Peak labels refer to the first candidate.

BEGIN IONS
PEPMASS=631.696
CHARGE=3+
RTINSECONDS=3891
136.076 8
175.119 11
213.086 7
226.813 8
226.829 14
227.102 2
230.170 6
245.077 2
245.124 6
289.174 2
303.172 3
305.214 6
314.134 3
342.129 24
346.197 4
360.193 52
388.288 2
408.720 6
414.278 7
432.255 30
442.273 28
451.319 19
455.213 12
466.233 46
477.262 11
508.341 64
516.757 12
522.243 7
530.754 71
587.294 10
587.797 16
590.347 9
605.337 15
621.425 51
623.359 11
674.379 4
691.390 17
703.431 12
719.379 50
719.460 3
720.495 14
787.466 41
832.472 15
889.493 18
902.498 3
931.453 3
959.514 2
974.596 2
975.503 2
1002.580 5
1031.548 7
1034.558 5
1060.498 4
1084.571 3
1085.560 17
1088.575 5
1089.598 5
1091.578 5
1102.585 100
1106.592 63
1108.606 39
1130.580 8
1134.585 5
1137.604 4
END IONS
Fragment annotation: 451.319 -> y1, 508.341 -> y2, 621.425 -> y3, 720.495 -> y4, 442.273 -> b1, 605.337 -> b2, 303.172 -> b2++, 719.379 -> b3, 360.193 -> b3++, 408.720 -> b4++, 931.453 -> b5, 466.233 -> b5++, 1060.498 -> b6, 530.754 -> b6++, 587.294 -> b7++, 522.243 -> b6-NH3++, 414.278 -> a1, 691.390 -> a3, 213.086 -> int(PD), 245.077 -> int(DE), 342.129 -> int(PDE), 455.213 -> int(PDEL), 136.076 -> imm(Y), 305.214 -> cleaved tag
Potential peptides:
1) [TMTpro]-HYNPDELVLGK[TMTpro]	50%
2) [TMTpro]-HYNPDEIVLGK[TMTpro]	50%
Mass alone cannot separate the I and L versions.
Measured neutral mass: 1892.066 Da
Likely also present: [TMTpro]-GDLLEGISR, charge 2, m/z 632.36; its peaks: 175.119 -> y1, 432.255 -> y4, 477.262 -> b2, 590.347 -> b3, 674.379 -> y6, 703.431 -> b4, 787.466 -> y7, 832.472 -> b5, 889.493 -> b6, 902.498 -> y8, 1002.580 -> b7

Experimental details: Enzyme: trypsin. Instrument: Orbitrap Fusion Lumos.